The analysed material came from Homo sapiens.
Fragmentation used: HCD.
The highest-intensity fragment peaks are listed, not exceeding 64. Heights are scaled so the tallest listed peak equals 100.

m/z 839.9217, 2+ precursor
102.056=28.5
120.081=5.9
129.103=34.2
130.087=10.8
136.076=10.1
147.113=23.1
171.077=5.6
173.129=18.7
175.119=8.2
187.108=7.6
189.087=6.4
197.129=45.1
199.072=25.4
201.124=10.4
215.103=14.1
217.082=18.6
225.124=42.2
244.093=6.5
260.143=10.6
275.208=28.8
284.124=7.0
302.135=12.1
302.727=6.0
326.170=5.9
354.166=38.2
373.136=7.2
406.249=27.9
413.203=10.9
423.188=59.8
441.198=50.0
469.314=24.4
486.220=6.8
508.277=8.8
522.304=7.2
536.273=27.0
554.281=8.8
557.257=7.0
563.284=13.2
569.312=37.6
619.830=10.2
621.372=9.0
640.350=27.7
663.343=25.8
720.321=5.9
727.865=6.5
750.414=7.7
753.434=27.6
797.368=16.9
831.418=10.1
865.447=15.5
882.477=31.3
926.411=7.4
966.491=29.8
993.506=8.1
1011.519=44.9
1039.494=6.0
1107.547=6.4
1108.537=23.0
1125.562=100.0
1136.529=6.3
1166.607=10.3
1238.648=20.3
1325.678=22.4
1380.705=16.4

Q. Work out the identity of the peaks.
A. 102.056 imm(E), 129.103 y1-H2O, 130.087 y1-NH3, 136.076 imm(Y), 147.113 y1, 173.129 int. SL-CO, 189.087 int. ES-CO, 197.129 a2, 199.072 int. ES-H2O, 201.124 int. SL, 217.082 int. ES, 225.124 b2, 244.093 int. NE, 260.143 int. MK, 275.208 y2, 326.170 a3, 354.166 b3, 373.136 int. NEE, 406.249 y3, 413.203 a4, 423.188 b4-H2O, 441.198 b4, 486.220 int. LNEE, 536.273 b5-H2O, 554.281 b5, 563.284 y9^2, 569.312 y4, 619.830 y10^2, 640.350 y5, 663.343 y11^2, 727.865 y12^2, 753.434 y6, 797.368 b7, 865.447 y7-NH3, 882.477 y7, 926.411 b8, 993.506 y8-H2O, 1011.519 y8, 1039.494 b9, 1107.547 y9-H2O, 1108.537 y9-NH3, 1125.562 y9, 1238.648 y10, 1325.678 y11

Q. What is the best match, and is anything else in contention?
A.
  [Gln->pyro-Glu]-QIESLNEELAYMKK, 99%

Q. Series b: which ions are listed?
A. b2, b3, b4, b5, b7, b8 and b9.

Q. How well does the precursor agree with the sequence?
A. theoretical_mz=839.9215; error=+0.3 ppm.

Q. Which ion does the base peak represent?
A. That peak, m/z 1125.562, is y9: the last 9 residues (NEELAYMKK), charge 1+.